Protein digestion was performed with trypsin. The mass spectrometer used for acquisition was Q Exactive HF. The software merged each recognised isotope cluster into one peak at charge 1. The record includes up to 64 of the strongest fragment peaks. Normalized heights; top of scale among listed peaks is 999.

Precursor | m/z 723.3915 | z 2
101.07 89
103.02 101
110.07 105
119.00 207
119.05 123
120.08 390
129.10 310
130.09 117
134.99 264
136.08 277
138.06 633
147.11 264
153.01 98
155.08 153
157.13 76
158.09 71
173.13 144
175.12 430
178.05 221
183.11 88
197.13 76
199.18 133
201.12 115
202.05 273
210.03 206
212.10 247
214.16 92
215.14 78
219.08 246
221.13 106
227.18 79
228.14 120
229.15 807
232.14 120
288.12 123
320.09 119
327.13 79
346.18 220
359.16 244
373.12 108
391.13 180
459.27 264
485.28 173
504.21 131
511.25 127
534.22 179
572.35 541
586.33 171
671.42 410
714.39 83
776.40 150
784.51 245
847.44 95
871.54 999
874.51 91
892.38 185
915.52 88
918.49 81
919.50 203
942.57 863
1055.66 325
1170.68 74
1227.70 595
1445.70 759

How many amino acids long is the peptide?
A total of 14 residues.

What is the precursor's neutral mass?
It is 1444.768 Da, since (m/z − 1.00728) × 2 gives that value.

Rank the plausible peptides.
- AM[Oxidation]GDLASLVLLNGR [99%]

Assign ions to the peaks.
155.08	b2-CH4SO
158.09	y1-NH3
175.12	y1
212.10	b3-CH4SO
219.08	b2
232.14	y2
320.09	int(M[Oxidation]GD)
327.13	b4-CH4SO
346.18	y3
373.12	b4-H2O
391.13	b4
459.27	y4
504.21	b5
511.25	b6-CH4SO
572.35	y5
671.42	y6
714.39	prec-H2O^2
784.51	y7
871.54	y8
942.57	y9
1055.66	y10
1170.68	y11
1227.70	y12

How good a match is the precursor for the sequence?
Theoretical m/z 723.3927; mass error -1.6 ppm.

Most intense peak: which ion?
The signal at m/z 871.54 corresponds to y8, namely the last 8 residues (SLVLLNGR), charge 1+.

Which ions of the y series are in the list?
y1, y2, y3, y4, y5, y6, y7, y8, y9, y10, y11 and y12.